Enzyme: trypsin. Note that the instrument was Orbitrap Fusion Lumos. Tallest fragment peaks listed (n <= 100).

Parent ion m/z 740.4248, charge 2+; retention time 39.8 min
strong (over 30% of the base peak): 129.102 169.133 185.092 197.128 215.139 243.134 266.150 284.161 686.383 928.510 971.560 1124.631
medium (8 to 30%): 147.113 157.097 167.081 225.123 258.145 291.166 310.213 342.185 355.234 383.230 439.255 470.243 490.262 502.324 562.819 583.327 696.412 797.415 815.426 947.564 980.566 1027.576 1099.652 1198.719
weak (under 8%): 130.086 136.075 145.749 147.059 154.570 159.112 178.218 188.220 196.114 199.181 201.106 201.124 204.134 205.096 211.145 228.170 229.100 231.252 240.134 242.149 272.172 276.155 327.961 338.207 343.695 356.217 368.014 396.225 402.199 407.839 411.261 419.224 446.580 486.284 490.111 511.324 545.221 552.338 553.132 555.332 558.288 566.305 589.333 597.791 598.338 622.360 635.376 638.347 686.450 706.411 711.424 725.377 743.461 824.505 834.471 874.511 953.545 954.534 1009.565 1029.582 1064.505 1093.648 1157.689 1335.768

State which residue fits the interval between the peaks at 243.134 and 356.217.
A gap of 113.083 fits leucine or isoleucine (L/I), residue mass 113.084.

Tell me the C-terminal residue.
Lysine, symbol K.

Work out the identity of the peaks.
y1 +K: 147.11
y2 +G: 204.13
y3 +S: 291.17
y4 +Q: 419.22
y5 +A: 490.26
y6 +V: 589.33
y7 +P: 686.38
y7^2: 343.70
y8 +E: 815.43
y9 +L: 928.51
y10 +V: 1027.58
y11 +P: 1124.63
y11^2: 562.82
b2 +EL: 243.13
b3 +L: 356.22
b5 +PV: 552.34
y1-H2O: 129.10
y1-NH3: 130.09
y4-NH3: 402.20
y8-H2O: 797.42
y10-H2O: 1009.57
b2-H2O: 225.12
b3-H2O: 338.21
a2: 215.14
internal-PV-CO: 169.13
internal-PV: 197.13
internal-LP: 211.15
internal-LPV: 310.21
internal-PVAQ: 396.23
internal-PVLE: 439.26
internal-PVLEPV: 635.38

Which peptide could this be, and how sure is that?
ELLPVLEPVAQSGK
ID confidence: 0.99
Next best: none

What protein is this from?
Chaperonin GroEL (groEL, A5FIV1), residues 232 to 245.

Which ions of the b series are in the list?
b2, b3 and b5.

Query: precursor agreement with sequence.
Error +0.4 ppm vs. calculated m/z 740.4245.

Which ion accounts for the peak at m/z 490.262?
The signal at m/z 490.262 is annotated y5: the last 5 residues (AQSGK), charge 1+.